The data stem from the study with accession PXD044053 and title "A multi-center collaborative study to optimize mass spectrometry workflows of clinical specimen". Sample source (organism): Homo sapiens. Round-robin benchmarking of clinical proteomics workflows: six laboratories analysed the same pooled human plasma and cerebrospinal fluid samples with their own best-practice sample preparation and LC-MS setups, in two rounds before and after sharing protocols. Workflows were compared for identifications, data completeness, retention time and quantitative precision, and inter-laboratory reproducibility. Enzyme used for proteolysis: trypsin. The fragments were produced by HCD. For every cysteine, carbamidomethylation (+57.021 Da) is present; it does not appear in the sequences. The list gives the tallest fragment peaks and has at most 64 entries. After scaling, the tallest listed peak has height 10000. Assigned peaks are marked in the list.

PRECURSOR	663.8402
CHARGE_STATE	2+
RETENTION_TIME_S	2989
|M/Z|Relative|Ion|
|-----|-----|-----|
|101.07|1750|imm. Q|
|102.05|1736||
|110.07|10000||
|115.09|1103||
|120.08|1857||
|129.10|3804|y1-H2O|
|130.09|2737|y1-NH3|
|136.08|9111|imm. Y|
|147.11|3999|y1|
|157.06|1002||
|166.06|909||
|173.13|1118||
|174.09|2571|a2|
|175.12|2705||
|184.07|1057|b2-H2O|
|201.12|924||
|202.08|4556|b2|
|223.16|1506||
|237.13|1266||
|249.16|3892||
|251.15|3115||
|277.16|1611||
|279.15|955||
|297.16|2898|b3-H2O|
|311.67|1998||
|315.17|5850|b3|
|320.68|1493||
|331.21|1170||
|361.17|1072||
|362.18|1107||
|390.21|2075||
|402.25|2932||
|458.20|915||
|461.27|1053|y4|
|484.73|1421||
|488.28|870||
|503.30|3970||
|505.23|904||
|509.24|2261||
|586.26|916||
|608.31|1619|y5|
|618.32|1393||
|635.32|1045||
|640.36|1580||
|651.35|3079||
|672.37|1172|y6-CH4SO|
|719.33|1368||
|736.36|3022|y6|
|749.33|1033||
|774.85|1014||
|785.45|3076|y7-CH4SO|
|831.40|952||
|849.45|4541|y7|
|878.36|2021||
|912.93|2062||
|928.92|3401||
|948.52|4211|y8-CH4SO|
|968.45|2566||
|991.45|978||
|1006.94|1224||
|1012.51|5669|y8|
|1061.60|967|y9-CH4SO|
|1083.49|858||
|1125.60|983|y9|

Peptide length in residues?
The peptide has 11 residues.

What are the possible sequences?
  NSLYLQM[Oxidation]NSLK (0.99)

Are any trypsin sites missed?
Zero missed sites.

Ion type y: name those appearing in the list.
y1, y4, y5, y6, y7, y8 and y9.

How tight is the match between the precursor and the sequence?
m/z (calc) = 663.8397; error = +0.7 ppm.

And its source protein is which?
Immunoglobulin heavy variable 3-72 (IGHV3-72, A0A0B4J1Y9), residues 98 to 108.